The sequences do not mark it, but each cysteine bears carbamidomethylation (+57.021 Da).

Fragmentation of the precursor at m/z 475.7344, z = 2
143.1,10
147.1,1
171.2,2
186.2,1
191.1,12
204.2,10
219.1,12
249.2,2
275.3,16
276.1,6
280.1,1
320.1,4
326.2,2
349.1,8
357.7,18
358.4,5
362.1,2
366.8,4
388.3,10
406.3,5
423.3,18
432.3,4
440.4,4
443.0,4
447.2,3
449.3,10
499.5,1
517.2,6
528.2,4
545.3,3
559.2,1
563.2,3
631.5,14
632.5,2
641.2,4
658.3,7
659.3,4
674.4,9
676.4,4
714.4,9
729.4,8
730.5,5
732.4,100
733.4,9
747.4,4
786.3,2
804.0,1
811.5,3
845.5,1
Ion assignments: 191.1 a_2 | 204.2 y_2 | 219.1 b_2 | 275.3 y_3 | 320.1 b_3 | 357.7 y_7-H2O(2+) | 366.8 y_7(2+) | 388.3 y_4 | 423.3 y_8-H2O(2+) | 432.3 y_8(2+) | 517.2 y_5 | 545.3 b_5-H2O | 563.2 b_5 | 631.5 y_6 | 632.5 y_6 13C | 658.3 b_6-H2O | 676.4 b_6 | 714.4 y_7-H2O | 729.4 b_7-H2O | 732.4 y_7 | 733.4 y_7 13C | 747.4 b_7
Peptide: SMTNEIAGK
Estimated confidence: 99%
Close rivals: nothing close
Modifications: none | Chemical formula: C38H67N11O15S | Error: +0.4 ppm | Share of listed intensity explained: 74% | Cleavages seen: 7 of 8 | Protein match: Methyl-accepting chemotaxis protein McpB (mcpB, P39215) | Species: Bacillus subtilis | Precursor neutral mass: 949.454 Da | Termini: one end was not made by the enzyme

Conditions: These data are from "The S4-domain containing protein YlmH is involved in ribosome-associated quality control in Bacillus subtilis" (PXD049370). The sample under study is from Bacillus subtilis subsp. subtilis str. 168. Experimental condition: strain: 168; material: cells; medium: LB; extract: anti-FLAG affinity pull-down, in-gel tryptic digest. Digestion enzyme: trypsin. Data were collected on Q Exactive Plus. Fragment tolerance: 0.5 m/z.